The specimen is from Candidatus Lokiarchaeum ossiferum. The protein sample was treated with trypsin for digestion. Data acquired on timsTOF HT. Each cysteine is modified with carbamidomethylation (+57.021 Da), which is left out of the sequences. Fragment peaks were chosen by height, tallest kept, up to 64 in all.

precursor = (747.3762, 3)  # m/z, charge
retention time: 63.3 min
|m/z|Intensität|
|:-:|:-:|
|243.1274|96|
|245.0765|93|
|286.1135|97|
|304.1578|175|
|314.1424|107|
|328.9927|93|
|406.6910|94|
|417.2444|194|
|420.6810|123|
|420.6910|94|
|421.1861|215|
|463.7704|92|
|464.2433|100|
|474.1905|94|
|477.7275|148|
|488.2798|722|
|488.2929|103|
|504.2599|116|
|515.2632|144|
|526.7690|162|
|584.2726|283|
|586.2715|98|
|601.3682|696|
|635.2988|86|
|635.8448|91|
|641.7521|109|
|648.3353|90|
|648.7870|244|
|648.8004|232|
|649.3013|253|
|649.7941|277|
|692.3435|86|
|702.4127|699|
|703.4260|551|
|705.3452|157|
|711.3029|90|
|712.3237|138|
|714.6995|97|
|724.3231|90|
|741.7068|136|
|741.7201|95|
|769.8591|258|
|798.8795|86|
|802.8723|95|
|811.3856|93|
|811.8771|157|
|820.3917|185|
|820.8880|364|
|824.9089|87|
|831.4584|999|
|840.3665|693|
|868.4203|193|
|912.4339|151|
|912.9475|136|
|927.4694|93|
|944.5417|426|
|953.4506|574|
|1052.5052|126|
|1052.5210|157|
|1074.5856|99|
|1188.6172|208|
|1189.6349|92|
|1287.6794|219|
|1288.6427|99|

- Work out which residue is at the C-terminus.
  Arginine (R).

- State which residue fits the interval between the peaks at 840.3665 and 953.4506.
  A gap of 113.0841 fits leucine or isoleucine (L/I), residue mass 113.0841.

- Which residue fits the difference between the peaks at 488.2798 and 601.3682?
  The spacing of 113.0884 matches leucine or isoleucine (L/I), whose residue mass is 113.0841.

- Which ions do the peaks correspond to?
  y2 304.1578, y3 417.2444, y4 488.2798, y5 601.3682, y6 702.4127, y7 831.4584, y8 944.5417, y10 1188.6172, y11 1287.6794, b7 840.3665, b7²⁺ 420.6810, b8 953.4506, b9 1052.5210, b9²⁺ 526.7690, b10²⁺ 584.2726, b11²⁺ 648.8004, b12²⁺ 705.3452, b13²⁺ 769.8591, b14²⁺ 820.3917, b16²⁺ 912.4339, y8-H2O²⁺ 463.7704, b14-H2O²⁺ 811.3856, b14-NH3²⁺ 811.8771, b15-NH3²⁺ 868.4203, prec-NH3³⁺ 741.7068, internal-DE 245.0765, b11²⁺ isotope 649.3013, b14²⁺ isotope 820.8880

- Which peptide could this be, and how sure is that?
  RYYGGNEIVDELETLAIER (confidence 0.99)

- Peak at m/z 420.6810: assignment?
  Ion: b7²⁺. m/z: 420.6810. Corresponds to the first 7 residues (RYYGGNE), charge 2+.

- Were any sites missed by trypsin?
  1 found, after R1.

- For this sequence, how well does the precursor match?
  Taking 747.3780 as the calculated m/z, the error equals -2.4 ppm.